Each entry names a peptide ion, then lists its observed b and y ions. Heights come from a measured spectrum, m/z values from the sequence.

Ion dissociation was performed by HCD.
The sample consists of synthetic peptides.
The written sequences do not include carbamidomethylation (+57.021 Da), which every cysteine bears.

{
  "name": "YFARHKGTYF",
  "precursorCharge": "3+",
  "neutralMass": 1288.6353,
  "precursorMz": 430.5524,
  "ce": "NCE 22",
  "ms2": [[675.336, 2, "b5"], [615.314, 1, "y5"], [563.793, 88, "y9^2"], [562.785, 100, "b9^2"], [490.259, 51, "y8^2"], [481.254, 13, "b8^2"], [454.741, 1, "y7^2"], [402.219, 1, "b6^2"], [329.150, 2, "y2"], [311.139, 4, "b2"], [166.086, 43, "y1"]]
}

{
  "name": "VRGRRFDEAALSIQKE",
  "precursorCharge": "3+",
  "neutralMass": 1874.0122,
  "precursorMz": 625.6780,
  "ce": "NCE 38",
  "ms2": [[887.496, 6, "b7"], [864.487, 3, "b15^2"], [800.439, 78, "b14^2"], [736.410, 62, "b13^2"], [679.868, 78, "b12^2"], [636.352, 47, "b11^2"], [625.817, 6, "y11^2"], [604.330, 3, "y5"], [579.810, 50, "b10^2"], [552.283, 3, "y10^2"], [544.291, 12, "b9^2"], [508.773, 12, "b8^2"], [494.769, 3, "y9^2"], [469.299, 3, "b4"], [444.252, 100, "b7^2"], [404.214, 6, "y3"], [386.738, 6, "b6^2"], [313.198, 16, "b3"], [276.155, 91, "y2"], [256.177, 6, "b2"], [148.060, 28, "y1"]]
}

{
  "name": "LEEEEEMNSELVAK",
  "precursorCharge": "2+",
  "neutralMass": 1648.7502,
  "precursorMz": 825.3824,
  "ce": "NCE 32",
  "ms2": [[1407.631, 34, "y12"], [1278.588, 29, "y11"], [1149.546, 44, "y10"], [1020.503, 47, "y9"], [891.460, 44, "y8"], [760.420, 33, "y7"], [646.377, 23, "y6"], [559.345, 10, "y5"], [501.219, 15, "b4"], [430.302, 19, "y4"], [372.177, 27, "b3"], [317.218, 24, "y3"], [243.134, 100, "b2"], [218.150, 43, "y2"], [147.113, 29, "y1"]]
}

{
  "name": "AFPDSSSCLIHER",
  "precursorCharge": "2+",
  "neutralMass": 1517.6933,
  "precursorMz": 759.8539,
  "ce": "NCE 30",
  "ms2": [[1300.595, 20, "y11"], [1203.542, 8, "y10"], [1088.515, 13, "y9"], [1001.483, 10, "y8"], [914.451, 9, "y7"], [827.419, 6, "y6"], [724.335, 6, "y12^2"], [667.389, 4, "y5"], [650.801, 100, "y11^2"], [602.275, 7, "y10^2"], [554.305, 7, "y4"], [544.761, 13, "y9^2"], [441.220, 13, "y3"], [304.162, 5, "y2"], [219.113, 5, "b2"], [175.119, 5, "y1"]]
}

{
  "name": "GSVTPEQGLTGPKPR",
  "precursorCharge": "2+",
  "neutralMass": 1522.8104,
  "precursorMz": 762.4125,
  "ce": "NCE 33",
  "ms2": [[1280.696, 10, "y12"], [1179.648, 100, "y11"], [1082.595, 10, "y10"], [953.553, 18, "y9"], [825.494, 25, "y8"], [768.473, 6, "y7"], [733.902, 1, "y14^2"], [690.386, 3, "y13^2"], [655.389, 15, "y6"], [640.852, 25, "y12^2"], [590.328, 63, "y11^2"], [554.341, 11, "y5"], [541.801, 6, "y10^2"], [477.280, 5, "y9^2"], [345.177, 24, "b4"], [272.172, 9, "y2"], [244.129, 15, "b3"], [175.119, 2, "y1"], [145.061, 2, "b2"]]
}

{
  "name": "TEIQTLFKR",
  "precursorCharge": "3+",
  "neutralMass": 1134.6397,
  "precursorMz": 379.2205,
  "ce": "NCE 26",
  "ms2": [[792.473, 37, "y6"], [664.414, 100, "y5"], [573.288, 1, "b5"], [563.366, 27, "y4"], [517.803, 21, "y8^2"], [472.240, 2, "b4"], [453.282, 60, "y7^2"], [450.282, 42, "y3"], [396.740, 23, "y6^2"], [344.182, 2, "b3"], [332.711, 8, "y5^2"], [303.214, 9, "y2"], [282.187, 3, "y4^2"], [231.098, 30, "b2"], [225.645, 2, "y3^2"], [175.119, 16, "y1"]]
}

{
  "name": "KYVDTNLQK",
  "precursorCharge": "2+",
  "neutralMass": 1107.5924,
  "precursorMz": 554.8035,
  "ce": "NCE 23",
  "ms2": [[980.505, 100, "y8"], [962.494, 21, "b8"], [834.436, 12, "b7"], [817.441, 71, "y7"], [721.352, 8, "b6"], [718.373, 27, "y6"], [607.309, 2, "b5"], [603.346, 33, "y5"], [506.261, 27, "b4"], [502.298, 4, "y4"], [490.756, 6, "y8^2"], [481.751, 2, "b8^2"], [417.721, 6, "b7^2"], [391.234, 17, "b3"], [388.255, 6, "y3"], [292.166, 35, "b2"], [275.171, 15, "y2"], [147.113, 33, "y1"]]
}

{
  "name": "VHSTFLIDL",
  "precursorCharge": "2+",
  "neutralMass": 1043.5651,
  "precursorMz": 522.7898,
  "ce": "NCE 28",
  "ms2": [[913.478, 29, "b8"], [798.451, 39, "b7"], [685.367, 100, "b6"], [572.283, 29, "b5"], [425.214, 3, "b4"], [399.729, 2, "b7^2"], [360.213, 4, "y3"], [343.187, 3, "b6^2"], [324.167, 4, "b3"], [247.129, 89, "y2"], [237.135, 9, "b2"], [132.102, 32, "y1"]]
}

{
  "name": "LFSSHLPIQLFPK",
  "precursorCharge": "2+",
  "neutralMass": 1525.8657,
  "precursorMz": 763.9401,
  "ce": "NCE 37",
  "ms2": [[1283.715, 4, "b11"], [1266.720, 3, "y11"], [1136.646, 7, "b10"], [1092.656, 3, "y9"], [1023.562, 23, "b9"], [955.598, 7, "y8"], [895.504, 11, "b8"], [842.513, 31, "y7"], [782.420, 5, "b7"], [685.367, 48, "b6"], [632.377, 4, "y5"], [572.283, 36, "b5"], [512.285, 4, "b9^2"], [504.318, 5, "y4"], [448.255, 4, "b8^2"], [391.713, 2, "b7^2"], [391.234, 21, "y3"], [348.192, 3, "b3"], [261.160, 15, "b2"], [244.166, 100, "y2"], [147.113, 28, "y1"]]
}

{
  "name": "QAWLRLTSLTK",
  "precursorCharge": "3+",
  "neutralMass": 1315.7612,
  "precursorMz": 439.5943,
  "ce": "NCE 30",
  "ms2": [[662.408, 3, "y6"], [594.859, 31, "y10^2"], [585.835, 11, "b10^2"], [559.340, 80, "y9^2"], [549.324, 21, "y5"], [535.311, 5, "b9^2"], [466.300, 100, "y8^2"], [448.277, 31, "y4"], [409.758, 60, "y7^2"], [361.245, 8, "y3"], [248.160, 51, "y2"], [200.103, 7, "b2"], [147.113, 56, "y1"]]
}

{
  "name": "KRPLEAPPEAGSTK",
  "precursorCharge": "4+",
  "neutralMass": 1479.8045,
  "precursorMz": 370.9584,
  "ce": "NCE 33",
  "ms2": [[792.473, 7, "b7"], [695.420, 21, "b6"], [689.346, 3, "y7"], [624.383, 13, "b5"], [592.294, 7, "y6"], [509.788, 5, "b9^2"], [495.340, 3, "b4"], [463.251, 41, "y5"], [445.266, 11, "b8^2"], [396.740, 53, "b7^2"], [392.214, 37, "y4"], [382.256, 4, "b3"], [348.214, 100, "b6^2"], [340.194, 15, "b9^3"], [335.193, 12, "y3"], [312.695, 9, "b5^2"], [285.203, 4, "b2"], [248.160, 21, "y2"], [232.129, 2, "y5^2"], [147.113, 24, "y1"]]
}

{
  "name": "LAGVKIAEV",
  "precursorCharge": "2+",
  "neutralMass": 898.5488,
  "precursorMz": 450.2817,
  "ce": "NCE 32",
  "ms2": [[786.472, 44, "y8"], [782.477, 17, "b8"], [715.435, 61, "y7"], [658.413, 6, "y6"], [653.434, 19, "b7"], [582.397, 12, "b6"], [559.345, 41, "y5"], [469.313, 100, "b5"], [431.250, 4, "y4"], [341.218, 17, "b4"], [318.166, 4, "y3"], [247.129, 6, "y2"], [242.150, 27, "b3"], [185.128, 90, "b2"], [118.086, 61, "y1"]]
}

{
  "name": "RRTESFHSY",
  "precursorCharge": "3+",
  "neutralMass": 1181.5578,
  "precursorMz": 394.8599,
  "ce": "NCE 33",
  "ms2": [[777.400, 18, "b6"], [630.332, 6, "b5"], [543.300, 2, "b4"], [501.249, 7, "b8^2"], [457.733, 47, "b7^2"], [406.172, 2, "y3"], [389.204, 100, "b6^2"], [315.670, 48, "b5^2"], [313.210, 2, "b2"], [272.154, 13, "b4^2"], [269.113, 28, "y2"], [207.632, 1, "b3^2"], [182.081, 55, "y1"], [157.108, 3, "b2^2"]]
}